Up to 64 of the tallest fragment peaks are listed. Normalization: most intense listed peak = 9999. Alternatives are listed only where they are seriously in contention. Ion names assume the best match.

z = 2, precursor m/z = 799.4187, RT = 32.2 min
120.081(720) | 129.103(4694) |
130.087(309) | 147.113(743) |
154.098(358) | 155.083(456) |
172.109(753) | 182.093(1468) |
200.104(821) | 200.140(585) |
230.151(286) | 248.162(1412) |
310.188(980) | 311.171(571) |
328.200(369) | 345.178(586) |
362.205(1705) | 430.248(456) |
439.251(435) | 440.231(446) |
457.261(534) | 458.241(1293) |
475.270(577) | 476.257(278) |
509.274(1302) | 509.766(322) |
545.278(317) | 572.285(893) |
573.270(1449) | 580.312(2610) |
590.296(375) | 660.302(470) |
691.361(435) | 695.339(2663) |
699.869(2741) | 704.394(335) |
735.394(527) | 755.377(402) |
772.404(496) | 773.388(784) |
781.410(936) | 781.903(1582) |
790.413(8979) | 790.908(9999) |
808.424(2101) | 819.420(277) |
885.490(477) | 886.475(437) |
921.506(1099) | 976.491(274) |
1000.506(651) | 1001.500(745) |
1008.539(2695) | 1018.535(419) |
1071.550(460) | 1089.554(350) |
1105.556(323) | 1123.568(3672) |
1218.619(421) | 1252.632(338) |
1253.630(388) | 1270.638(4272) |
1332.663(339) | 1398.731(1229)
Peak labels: 147.113 -> y1; 248.162 -> y2; 362.205 -> y3; 509.274 -> y4; 580.312 -> y5; 695.339 -> y6; 808.424 -> y7; 921.506 -> y8; 1008.539 -> y9; 1123.568 -> y10; 1270.638 -> y11; 1398.731 -> y12; 699.869 -> y12 2+; 735.394 -> y13 2+; 200.104 -> b2; 328.200 -> b3; 475.270 -> b4; 590.296 -> b5; 790.413 -> b7; 509.766 -> b9 2+; 1089.554 -> b10; 129.103 -> y1-H2O; 130.087 -> y1-NH3; 230.151 -> y2-H2O; 345.178 -> y3-NH3; 1105.556 -> y10-H2O; 1252.632 -> y11-H2O; 691.361 -> y12-NH3 2+; 182.093 -> b2-H2O; 310.188 -> b3-H2O; 311.171 -> b3-NH3; 457.261 -> b4-H2O; 458.241 -> b4-NH3; 572.285 -> b5-H2O; 573.270 -> b5-NH3; 660.302 -> b6-NH3; 772.404 -> b7-H2O; 773.388 -> b7-NH3; 885.490 -> b8-H2O; 886.475 -> b8-NH3; 1000.506 -> b9-H2O; 1001.500 -> b9-NH3; 1071.550 -> b10-H2O; 1218.619 -> b11-H2O; 1332.663 -> b12-H2O; 172.109 -> a2; 790.908 -> precursor-NH3 2+; 200.140 -> int. AK; 120.081 -> F immonium; 1253.630 -> y11-H2O M+1
Peptide candidates:
  QAKFDSLIDAFNTK (very high, 99%)
Mods: none
Mass error: +5.1 ppm
Share of listed intensity explained: 91%
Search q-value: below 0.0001
Protein's organism: Nitratidesulfovibrio vulgaris

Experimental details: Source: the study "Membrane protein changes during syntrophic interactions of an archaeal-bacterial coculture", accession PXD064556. The study's record names Nitratidesulfovibrio vulgaris str. Hildenborough and Methanococcus maripaludis S2. Sample details: material: whole cells; medium: CCMA medium, anaerobic, 37 °C; time: stationary phase. Protein digestion was performed with trypsin. The fragmentation method was HCD, and the measurements were made on Orbitrap Exploris 480.